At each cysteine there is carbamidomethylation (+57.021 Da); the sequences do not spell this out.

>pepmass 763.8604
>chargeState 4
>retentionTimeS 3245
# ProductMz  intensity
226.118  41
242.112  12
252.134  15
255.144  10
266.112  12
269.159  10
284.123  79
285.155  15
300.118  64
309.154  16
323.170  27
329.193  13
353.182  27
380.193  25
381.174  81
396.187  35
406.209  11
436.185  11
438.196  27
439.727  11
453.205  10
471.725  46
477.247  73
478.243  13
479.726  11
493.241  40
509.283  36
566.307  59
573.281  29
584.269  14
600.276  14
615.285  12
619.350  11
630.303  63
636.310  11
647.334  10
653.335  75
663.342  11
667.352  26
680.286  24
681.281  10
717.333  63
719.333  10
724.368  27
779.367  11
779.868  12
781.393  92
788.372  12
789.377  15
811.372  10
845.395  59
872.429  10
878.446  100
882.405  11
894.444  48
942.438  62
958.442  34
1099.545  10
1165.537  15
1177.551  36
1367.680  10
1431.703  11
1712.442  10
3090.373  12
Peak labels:
- y3 +GPR, 329.19
- y5 +PM(ox), 573.28
- y6 +G, 630.30
- y7 +S, 717.33
- y8 +A, 788.37
- y9 +G, 845.40
- y10 +P, 942.44
- y10^2+, 471.73
- y17^2+, 811.37
- b8, 663.34
- b13, 1099.55
- b16 +FQG, 1431.70
- y2-17, 255.14
- y5-64, 509.28
- y6-64, 566.31
- y7-64, 653.34
- y8-64, 724.37
- y9-64, 781.39
- y10-64, 878.45
- y10-64^2+, 439.73
- y13-64, 1177.55
- y17-64^2+, 779.37
- b4-18, 323.17
- int. PGA, 226.12
- int. SGP, 242.11
- int. GPP, 252.13
- int. PGE-18, 266.11
- int. PGE, 284.12
- int. GEP(ox), 300.12
- int. GPPG, 309.15
- int. PGPQ, 380.19
- int. PPGE, 381.17
- int. PPGAPG, 477.25
- int. P(ox)GPPGA, 493.24
- int. PQGFQG, 615.29
- y17-64^2+ 13C, 779.87
Potential peptides:
  GLP(ox)GPPGAPGPQGFQGPPGEP(ox)GEPGASGPM(ox)GPR (10%)
  GLP(ox)GPPGAPGPQGFQGPP(ox)GEPGEPGASGPM(ox)GPR (10%)
  GLP(ox)GPPGAPGPQGFQGPPGEP(ox)GEPGASGP(ox)MGPR (10%)
The fragments leave the site open.
Observed mass: 3051.412 Da

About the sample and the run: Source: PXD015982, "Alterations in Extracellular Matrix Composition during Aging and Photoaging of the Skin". In terms of species, the sample is from Homo sapiens. Sample conditions: material: skin, forearm (sun-exposed); extract: insoluble ECM fraction (CNBr digest). Cleaved with trypsin. Fragmentation was carried out by HCD, with LTQ Orbitrap Velos as the instrument.